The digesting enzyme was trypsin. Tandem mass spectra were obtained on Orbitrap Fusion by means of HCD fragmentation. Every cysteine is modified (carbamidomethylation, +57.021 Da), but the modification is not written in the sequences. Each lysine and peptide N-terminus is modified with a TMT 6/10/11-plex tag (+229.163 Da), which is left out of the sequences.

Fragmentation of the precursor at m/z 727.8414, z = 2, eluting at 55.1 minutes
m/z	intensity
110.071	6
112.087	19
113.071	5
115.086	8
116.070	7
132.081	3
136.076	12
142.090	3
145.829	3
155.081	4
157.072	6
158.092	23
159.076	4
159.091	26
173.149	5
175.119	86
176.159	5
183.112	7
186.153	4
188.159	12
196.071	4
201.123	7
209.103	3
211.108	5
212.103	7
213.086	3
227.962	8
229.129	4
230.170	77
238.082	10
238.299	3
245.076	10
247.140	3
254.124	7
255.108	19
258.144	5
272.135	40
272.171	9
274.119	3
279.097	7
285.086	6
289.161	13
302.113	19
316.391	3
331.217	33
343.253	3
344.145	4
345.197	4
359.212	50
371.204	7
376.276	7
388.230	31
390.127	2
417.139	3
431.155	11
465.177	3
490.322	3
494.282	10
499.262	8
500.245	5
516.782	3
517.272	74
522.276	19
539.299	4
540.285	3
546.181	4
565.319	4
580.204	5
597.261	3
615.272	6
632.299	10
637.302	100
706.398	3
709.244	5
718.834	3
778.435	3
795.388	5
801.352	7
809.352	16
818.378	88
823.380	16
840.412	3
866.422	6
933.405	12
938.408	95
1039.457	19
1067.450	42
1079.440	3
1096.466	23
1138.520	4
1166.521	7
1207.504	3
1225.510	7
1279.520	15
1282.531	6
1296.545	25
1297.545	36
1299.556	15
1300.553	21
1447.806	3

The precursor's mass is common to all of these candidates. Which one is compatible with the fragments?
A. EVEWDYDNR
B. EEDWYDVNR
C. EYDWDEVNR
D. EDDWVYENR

Candidate C. b and y ions matched in the spectrum: 5 for A, 7 for B, 15 for C and 6 for D.

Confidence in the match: very strong, 99%
Peak assignments:
112.087 → imm R-NH3
136.076 → imm Y
158.092 → y1-NH3
159.091 → imm W
175.119 → y1
230.170 → tag ion
245.076 → DE internal
272.135 → y2-NH3
274.119 → DW-CO internal
279.097 → YD internal
289.161 → y2
302.113 → DW internal
331.217 → a1
344.145 → DEV internal
359.212 → b1
371.204 → y3-NH3
388.230 → y3
417.139 → DWD internal
431.155 → WDE internal
465.177 → YDW internal
494.282 → a2
499.262 → y4-H2O
500.245 → y4-NH3
517.272 → y4
522.276 → b2
546.181 → DWDE internal
580.204 → YDWD internal
615.272 → y5-NH3
632.299 → y5
637.302 → b3
718.834 → parent-H2O 2+
795.388 → a4
801.352 → y6-NH3
818.378 → y6
823.380 → b4
933.405 → y7
938.408 → b5
1039.457 → a6
1067.450 → b6
1079.440 → y8-NH3
1096.466 → y8
1138.520 → a7
1166.521 → b7